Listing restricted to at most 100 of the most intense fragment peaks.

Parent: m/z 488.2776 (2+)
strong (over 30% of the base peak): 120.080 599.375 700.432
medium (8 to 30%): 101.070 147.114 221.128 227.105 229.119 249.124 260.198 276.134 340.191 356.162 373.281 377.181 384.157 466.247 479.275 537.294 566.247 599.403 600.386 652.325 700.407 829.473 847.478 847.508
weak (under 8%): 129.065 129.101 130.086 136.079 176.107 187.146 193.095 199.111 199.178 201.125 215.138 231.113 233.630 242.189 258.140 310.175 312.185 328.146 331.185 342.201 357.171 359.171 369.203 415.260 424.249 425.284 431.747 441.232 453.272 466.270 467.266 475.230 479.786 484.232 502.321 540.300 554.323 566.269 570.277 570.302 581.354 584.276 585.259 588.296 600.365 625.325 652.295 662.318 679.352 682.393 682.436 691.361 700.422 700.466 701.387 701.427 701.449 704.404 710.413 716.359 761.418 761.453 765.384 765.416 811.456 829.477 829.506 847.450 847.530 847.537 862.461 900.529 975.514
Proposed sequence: GAFTPEIIK
Conf.: confident
Modifications: none; Elemental formula: C46H74N10O13; Precursor error: -3.1 ppm; Intensity explained: 39%; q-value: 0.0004; Measured neutral mass: 974.541 Da
Fragment matches:
mz,ion
101.07,a2
120.08,immonium F
129.07,b2
129.10,y1-H2O
130.09,y1-NH3
147.11,y1
260.20,y2
276.13,b3
342.20,y6-NH3++
359.17,b4-H2O
373.28,y3
377.18,b4
424.25,y7++
441.23,internal-TPEI
453.27,internal-PEII
479.28,precursor-H2O++
502.32,y4
585.26,b6-H2O
599.38,y5
700.42,y6
716.36,b7
829.48,y7-H2O
847.48,y7
900.53,y8-H2O

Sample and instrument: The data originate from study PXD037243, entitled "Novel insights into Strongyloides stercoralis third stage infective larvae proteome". The sample is from Strongyloides stercoralis. Experimental condition: material: infective third-stage larvae (iL3); time: 3 days agar plate culture; extract: RapiGest SF in TEAB lysate, tryptic digest. Proteolysis was carried out with trypsin. Acquired on TripleTOF 5600.